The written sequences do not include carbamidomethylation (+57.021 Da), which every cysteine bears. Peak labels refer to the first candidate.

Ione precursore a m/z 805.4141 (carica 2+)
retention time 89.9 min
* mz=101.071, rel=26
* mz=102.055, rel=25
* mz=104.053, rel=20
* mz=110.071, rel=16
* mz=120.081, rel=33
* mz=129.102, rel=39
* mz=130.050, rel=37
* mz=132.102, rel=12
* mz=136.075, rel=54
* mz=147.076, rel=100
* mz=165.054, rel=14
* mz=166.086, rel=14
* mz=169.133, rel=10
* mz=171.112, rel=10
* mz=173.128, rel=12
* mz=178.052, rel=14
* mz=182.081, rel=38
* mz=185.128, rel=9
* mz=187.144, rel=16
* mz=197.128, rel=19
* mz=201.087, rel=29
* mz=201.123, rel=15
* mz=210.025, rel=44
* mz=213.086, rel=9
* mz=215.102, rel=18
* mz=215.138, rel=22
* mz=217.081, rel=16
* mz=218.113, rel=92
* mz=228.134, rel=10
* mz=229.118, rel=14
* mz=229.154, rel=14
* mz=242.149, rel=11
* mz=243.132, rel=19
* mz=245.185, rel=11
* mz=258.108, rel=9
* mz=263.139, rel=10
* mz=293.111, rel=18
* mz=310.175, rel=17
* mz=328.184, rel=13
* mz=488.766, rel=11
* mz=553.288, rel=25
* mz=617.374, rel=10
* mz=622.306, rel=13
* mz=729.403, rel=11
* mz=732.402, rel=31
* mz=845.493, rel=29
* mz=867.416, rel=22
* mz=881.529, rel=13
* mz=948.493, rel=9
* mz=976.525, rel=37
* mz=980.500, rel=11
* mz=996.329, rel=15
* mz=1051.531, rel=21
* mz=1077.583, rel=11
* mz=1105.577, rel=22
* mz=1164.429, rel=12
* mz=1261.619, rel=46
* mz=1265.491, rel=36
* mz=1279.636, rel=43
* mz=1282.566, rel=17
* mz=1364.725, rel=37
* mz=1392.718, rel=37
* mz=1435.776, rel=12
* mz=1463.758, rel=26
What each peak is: 147.08 (y1 +Q), 218.11 (y2 +A), 617.37 (b5), 732.40 (b6 +D), 845.49 (b7 +L), 976.53 (b8 +M), 488.77 (b8^2), 1105.58 (b9 +E), 553.29 (b9^2), 1279.64 (b11 +SS), 1392.72 (b12 +I), 1463.76 (b13 +A), 130.05 (y1-17), 201.09 (y2-17), 1261.62 (b11-18), 1364.73 (a12), 173.13 (int. SI-28), 185.13 (int. IA), 201.12 (int. SI), 215.10 (int. VD), 217.08 (int. ES), 229.12 (int. DL), 263.14 (int. YV), 328.18 (int. VDL), 101.07 (Imm-Q), 102.06 (Imm-E), 104.05 (Imm-M), 136.08 (Imm-Y)
Peptide call: VVRYVDLMESSIAQ
Confidence in the match: 99%
Formula: C70H116N18O23S
Error: -2.8 ppm
Explained intensity: 58%
Bonds covered: 8 of 13
Neutral mass: 1608.814 Da
Peptide ends: one end was not made by the enzyme
Residues the ladder does not order: V1-V5

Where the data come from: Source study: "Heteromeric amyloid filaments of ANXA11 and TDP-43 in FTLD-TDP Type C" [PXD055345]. The sample under study is from Homo sapiens. Proteolytic enzyme: chymotrypsin. Spectra were acquired by HCD fragmentation; the instrument was Q Exactive Plus.